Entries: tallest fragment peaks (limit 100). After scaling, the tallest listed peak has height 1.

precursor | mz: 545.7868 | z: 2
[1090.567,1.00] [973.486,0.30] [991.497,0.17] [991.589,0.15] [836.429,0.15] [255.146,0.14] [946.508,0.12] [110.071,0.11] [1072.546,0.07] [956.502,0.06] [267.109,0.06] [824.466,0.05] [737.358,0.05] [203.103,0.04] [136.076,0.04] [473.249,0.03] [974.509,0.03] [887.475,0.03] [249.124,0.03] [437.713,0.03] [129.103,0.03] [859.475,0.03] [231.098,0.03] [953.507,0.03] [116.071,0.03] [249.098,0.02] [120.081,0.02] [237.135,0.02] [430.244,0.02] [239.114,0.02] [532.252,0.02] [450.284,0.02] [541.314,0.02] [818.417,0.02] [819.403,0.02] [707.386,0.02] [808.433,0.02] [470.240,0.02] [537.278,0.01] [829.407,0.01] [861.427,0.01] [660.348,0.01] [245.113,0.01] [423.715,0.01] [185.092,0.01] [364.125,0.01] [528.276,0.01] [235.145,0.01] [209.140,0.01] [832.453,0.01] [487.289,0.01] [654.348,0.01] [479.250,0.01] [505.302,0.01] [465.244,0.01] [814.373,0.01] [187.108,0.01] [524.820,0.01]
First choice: HEDKNLVHV
ID confidence: 0.99
PTMs: none; Calculated mass: 1089.5567 Da; Bond coverage: 5 of 8; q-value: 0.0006; Organism: Homo sapiens; Measured neutral mass: 1089.559 Da
Fragment assignments: y2 255.146; y7 824.466; y8 953.507; b2 267.109; b6 737.358; b7 836.429; b8 973.486; y2-H2O 237.135; b2-H2O 249.098; b3-H2O 364.125; b7-H2O 818.417; b7-NH3 819.403; a2 239.114; a7 808.433; precursor-NH3++ 537.278; precursor 1090.567; H immonium 110.071

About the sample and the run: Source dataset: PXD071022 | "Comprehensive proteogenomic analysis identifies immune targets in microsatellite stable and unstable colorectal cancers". The analysed material came from Homo sapiens. Sample details: material: primary tumor tissue (large intestine); clinical group: mucinous adenocarcinoma; extract: HLA class I peptides (W6/32 immunoprecipitation). No digest: the peptides were measured without adding a protease. Source instrument: Orbitrap Ascend.